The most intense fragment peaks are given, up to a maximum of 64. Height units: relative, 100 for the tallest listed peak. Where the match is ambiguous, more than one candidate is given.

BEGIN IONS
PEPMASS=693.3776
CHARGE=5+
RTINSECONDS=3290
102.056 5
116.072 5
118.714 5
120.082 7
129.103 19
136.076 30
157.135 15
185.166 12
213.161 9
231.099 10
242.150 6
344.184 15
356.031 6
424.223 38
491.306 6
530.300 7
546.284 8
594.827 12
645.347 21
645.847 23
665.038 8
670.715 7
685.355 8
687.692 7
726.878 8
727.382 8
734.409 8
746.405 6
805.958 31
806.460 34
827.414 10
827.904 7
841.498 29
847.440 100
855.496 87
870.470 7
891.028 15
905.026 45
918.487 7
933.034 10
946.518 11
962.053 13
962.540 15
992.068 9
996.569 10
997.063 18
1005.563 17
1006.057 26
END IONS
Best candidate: ALGLTEREIARPFVGVVNSYTELVPGHMHLR as its M+1 isotope
Posterior probability: 0.45
Lower-ranked matches: ALGLTEREIARPFVGVVN[Deamidated]SYTELVPGHMHLR (0.45)
Deamidation and a 13C precursor both add about 1 Da.
Neutral mass: 3461.852 Da (M+1 peak)
Ions assigned for the first candidate: 102.06 -> Imm-E, 120.08 -> Imm-F, 136.08 -> Imm-Y, 157.14 -> a2, 185.17 -> internal-LV-CO, 213.16 -> internal-LV, 231.10 -> internal-TE, 242.15 -> b3, 344.18 -> internal-LTE, 424.22 -> y7++, 530.30 -> y9++, 594.83 -> y10++, 645.35 -> y11++, 645.85 -> y11++ isotope, 670.72 -> b19+++, 726.88 -> y12++, 727.38 -> y12++ isotope, 805.96 -> b15++, 806.46 -> b15++ isotope, 827.41 -> y14++, 847.44 -> y7, 855.50 -> b16++, 870.47 -> b8, 905.03 -> b17++, 946.52 -> y8, 962.05 -> b18++, 996.57 -> b19-H2O++, 997.06 -> b19-NH3++, 1005.56 -> b19++, 1006.06 -> b19++ isotope

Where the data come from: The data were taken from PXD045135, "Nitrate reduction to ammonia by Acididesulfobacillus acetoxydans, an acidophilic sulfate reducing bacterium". The analysed material came from Acididesulfobacillus acetoxydans. The sample: strain: DSM 29876; material: cells; medium: anoxic basal medium with glycerol and yeast extract; time: mid-exponential phase; treatment: sulfate as electron acceptor (20 mM sulfate). Proteolysis: trypsin. Run on Orbitrap Exploris 480, fragmented with HCD.